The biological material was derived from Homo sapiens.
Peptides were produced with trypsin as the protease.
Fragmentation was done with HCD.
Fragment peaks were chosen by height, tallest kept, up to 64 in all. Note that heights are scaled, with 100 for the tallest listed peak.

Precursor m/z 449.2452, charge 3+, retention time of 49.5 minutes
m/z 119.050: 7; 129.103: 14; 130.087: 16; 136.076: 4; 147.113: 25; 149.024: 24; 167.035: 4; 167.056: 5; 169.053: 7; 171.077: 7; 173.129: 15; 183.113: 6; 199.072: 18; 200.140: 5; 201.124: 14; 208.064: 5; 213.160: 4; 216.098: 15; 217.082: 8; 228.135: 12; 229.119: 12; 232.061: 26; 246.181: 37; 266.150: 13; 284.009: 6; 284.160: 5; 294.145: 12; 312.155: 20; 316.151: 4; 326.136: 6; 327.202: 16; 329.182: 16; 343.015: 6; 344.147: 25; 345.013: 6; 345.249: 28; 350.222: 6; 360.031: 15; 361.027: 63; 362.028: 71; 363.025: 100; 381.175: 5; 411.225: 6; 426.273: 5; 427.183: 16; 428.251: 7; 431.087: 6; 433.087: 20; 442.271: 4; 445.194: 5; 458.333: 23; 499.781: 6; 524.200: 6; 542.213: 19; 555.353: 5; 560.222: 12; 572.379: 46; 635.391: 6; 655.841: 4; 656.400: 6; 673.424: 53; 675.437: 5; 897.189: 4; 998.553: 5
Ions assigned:
m/z 147.113: y1 +K
m/z 246.181: y2 +V
m/z 345.249: y3 +V
m/z 173.129: y3²⁺
m/z 458.333: y4 +L
m/z 572.379: y5 +N
m/z 673.424: y6 +T
m/z 217.082: b2 +ES
m/z 445.194: b4 +LD
m/z 560.222: b5 +D
m/z 129.103: y1-H2O
m/z 130.087: y1-NH3
m/z 555.353: y5-NH3
m/z 656.400: y6-NH3
m/z 442.271: y8-H2O²⁺
m/z 998.553: y9-H2O
m/z 499.781: y9-H2O²⁺
m/z 199.072: b2-H2O
m/z 312.155: b3-H2O
m/z 427.183: b4-H2O
m/z 542.213: b5-H2O
m/z 316.151: int(SLD)
m/z 327.202: int(NLV)
m/z 329.182: int(LTN)
m/z 344.147: int(LDD)
m/z 426.273: int(NLVV)
m/z 428.251: int(TNLV)
Call: ESLDDLTNLVVK (firm, 99%)
Share of listed intensity explained: 46%
Protein: Insulin-degrading enzyme (IDE, P14735)
Position in protein: 262-273
Measured neutral mass: 1344.714 Da
Residues the ladder does not order: E1-S2, L3-D4